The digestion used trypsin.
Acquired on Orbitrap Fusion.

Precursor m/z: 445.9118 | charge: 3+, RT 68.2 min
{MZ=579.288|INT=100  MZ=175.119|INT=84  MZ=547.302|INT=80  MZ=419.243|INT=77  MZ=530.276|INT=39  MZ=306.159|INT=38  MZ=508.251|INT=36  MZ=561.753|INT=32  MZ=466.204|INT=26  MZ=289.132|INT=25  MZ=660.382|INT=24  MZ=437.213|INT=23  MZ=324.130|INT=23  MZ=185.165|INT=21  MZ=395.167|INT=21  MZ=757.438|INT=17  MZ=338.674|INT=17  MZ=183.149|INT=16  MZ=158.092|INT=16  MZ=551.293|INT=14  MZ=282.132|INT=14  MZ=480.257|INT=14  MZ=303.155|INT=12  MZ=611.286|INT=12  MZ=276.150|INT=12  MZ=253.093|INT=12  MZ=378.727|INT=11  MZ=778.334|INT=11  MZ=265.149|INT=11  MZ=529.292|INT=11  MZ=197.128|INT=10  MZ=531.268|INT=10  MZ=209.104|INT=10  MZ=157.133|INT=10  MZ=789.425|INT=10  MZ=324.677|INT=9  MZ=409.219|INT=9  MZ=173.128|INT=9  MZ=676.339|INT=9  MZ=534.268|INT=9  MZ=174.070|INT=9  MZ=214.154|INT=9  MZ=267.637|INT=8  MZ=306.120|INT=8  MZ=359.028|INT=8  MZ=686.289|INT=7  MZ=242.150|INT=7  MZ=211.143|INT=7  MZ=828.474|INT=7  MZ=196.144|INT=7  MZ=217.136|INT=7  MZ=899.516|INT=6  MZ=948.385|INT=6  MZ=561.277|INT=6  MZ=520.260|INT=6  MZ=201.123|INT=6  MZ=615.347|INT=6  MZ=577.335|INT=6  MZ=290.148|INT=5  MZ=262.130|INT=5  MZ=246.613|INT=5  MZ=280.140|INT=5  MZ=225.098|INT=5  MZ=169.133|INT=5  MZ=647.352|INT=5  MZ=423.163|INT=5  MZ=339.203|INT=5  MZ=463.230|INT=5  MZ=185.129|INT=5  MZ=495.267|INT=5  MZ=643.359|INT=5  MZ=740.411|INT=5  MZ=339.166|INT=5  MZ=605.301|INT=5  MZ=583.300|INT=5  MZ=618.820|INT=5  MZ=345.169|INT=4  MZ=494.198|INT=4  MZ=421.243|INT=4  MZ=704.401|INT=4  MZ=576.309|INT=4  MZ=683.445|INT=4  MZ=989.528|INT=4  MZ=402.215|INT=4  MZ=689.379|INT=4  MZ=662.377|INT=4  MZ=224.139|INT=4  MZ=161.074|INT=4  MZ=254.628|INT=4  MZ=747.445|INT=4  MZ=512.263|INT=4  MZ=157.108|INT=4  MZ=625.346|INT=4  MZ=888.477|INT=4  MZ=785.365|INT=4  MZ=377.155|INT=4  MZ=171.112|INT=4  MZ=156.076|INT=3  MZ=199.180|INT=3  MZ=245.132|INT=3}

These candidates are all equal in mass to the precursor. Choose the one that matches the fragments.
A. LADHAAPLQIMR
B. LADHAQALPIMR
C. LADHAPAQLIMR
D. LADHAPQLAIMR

Option A, LADHAAPLQIMR.

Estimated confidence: confident
Ions assigned:
mz,ion
579.288,b_6
175.119,y_1
547.302,y_4
419.243,y_3
530.276,y_4-17
306.159,y_2
508.251,b_5
289.132,y_2-17
660.382,y_5
437.213,b_4
324.130,int ADH
395.167,int ADHA
757.438,y_6
338.674,b_7^2
183.149,int PL-28
158.092,y_1-17
551.293,a_6
480.257,a_5
253.093,int DH
529.292,y_4-18
209.104,int HA
157.133,a_2
789.425,b_8
409.219,a_4
676.339,b_7
214.154,int LQ-28
242.150,int LQ
211.143,int PL
828.474,y_7
217.136,int IM-28
899.516,y_8
561.277,b_6-18
290.148,b_6^2
280.140,int HAA
225.098,int DH-28
339.203,int PLQ
185.129,b_2
643.359,y_5-17
740.411,y_6-17
402.215,y_3-17
254.628,b_5^2
157.108,y_1-18
245.132,int IM